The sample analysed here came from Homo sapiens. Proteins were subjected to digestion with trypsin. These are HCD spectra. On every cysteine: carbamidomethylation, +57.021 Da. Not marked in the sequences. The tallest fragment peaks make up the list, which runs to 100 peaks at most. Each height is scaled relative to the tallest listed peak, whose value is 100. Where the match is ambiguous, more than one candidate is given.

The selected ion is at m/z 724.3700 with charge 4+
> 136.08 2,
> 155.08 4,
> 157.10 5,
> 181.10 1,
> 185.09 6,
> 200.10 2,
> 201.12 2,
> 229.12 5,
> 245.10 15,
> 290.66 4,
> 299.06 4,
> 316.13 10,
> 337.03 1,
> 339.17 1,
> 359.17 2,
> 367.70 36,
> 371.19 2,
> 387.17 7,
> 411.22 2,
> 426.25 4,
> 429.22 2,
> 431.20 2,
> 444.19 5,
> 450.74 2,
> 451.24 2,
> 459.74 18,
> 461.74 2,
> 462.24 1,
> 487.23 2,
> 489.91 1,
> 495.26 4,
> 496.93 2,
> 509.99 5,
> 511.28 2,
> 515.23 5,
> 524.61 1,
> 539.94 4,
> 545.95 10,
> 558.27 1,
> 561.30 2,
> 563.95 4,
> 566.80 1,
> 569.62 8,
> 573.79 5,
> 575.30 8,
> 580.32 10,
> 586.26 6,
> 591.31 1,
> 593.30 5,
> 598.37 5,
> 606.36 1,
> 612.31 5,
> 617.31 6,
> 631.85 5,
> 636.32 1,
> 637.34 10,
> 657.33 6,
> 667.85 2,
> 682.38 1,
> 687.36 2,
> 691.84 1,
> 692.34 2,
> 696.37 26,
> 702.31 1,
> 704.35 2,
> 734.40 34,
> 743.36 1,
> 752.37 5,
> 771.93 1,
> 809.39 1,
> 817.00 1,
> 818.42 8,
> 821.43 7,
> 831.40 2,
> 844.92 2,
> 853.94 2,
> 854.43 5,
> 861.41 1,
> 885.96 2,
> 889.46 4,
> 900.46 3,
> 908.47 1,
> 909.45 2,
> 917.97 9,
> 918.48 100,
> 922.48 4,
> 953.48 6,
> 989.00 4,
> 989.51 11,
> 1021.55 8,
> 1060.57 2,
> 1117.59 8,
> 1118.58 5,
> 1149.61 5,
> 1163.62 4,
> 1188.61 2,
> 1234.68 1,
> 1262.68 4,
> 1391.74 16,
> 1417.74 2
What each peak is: 426.25 [y4] | 580.32 [y6 +PG] | 290.66 [y6^2] | 637.34 [y7 +G] | 734.40 [y8 +P] | 367.70 [y8^2] | 821.43 [y9 +S] | 411.22 [y9^2] | 918.48 [y10 +P] | 459.74 [y10^2] | 989.51 [y11 +A] | 495.26 [y11^2] | 1060.57 [y12 +A] | 1117.59 [y13 +G] | 1188.61 [y14 +A] | 752.37 [y17^2 +PM(ox)A] | 229.12 [b2 +LD] | 657.33 [b6] | 922.48 [b9 +PPA] | 461.74 [b9^2] | 1021.55 [b10 +V] | 511.28 [b10^2] | 1149.61 [b11 +Q] | 575.30 [b11^2] | 1262.68 [b12 +L] | 631.85 [b12^2] | 1391.74 [b13 +E] | 696.37 [b13^2] | 818.42 [b15^2 +PM(ox)] | 853.94 [b16^2 +A] | 889.46 [b17^2 +A] | 917.97 [b18^2 +G] | 953.48 [b19^2 +A] | 989.00 [b20^2 +A] | 900.46 [y10-18] | 450.74 [y10-18^2] | 451.24 [y10-17^2] | 743.36 [y17-18^2] | 566.80 [b11-17^2] | 687.36 [b13-18^2] | 844.92 [b16-18^2] | 909.45 [b18-17^2] | 201.12 [a2] | 155.08 [int. PG] | 157.10 [int. PS-28] | 185.09 [int. PS] | 200.10 [int. AAG] | 245.10 [int. PM(ox)] | 316.13 [int. PM(ox)A] | 339.17 [int. PSPG] | 371.19 [int. QLE] | 387.17 [int. PM(ox)AA] | 429.22 [int. GSQR] | 444.19 [int. PM(ox)AAG] | 515.23 [int. PM(ox)AAGA] | 606.36 [int. PPAVQL]
Proposed sequence: LDGSQRPPAVQLEPM(ox)AAGAAPSPGPGPGPR
Estimated confidence: probable, 90%
Lower-ranked matches: nothing close
Mods: oxidation on M15
Chemical formula: C124H200N38O40S
Calculated monoisotopic mass: 2893.4505 Da
Error: +0.1 ppm
Explained intensity: 79%
Backbone bonds with an ion: 18 of 29
Species: Homo sapiens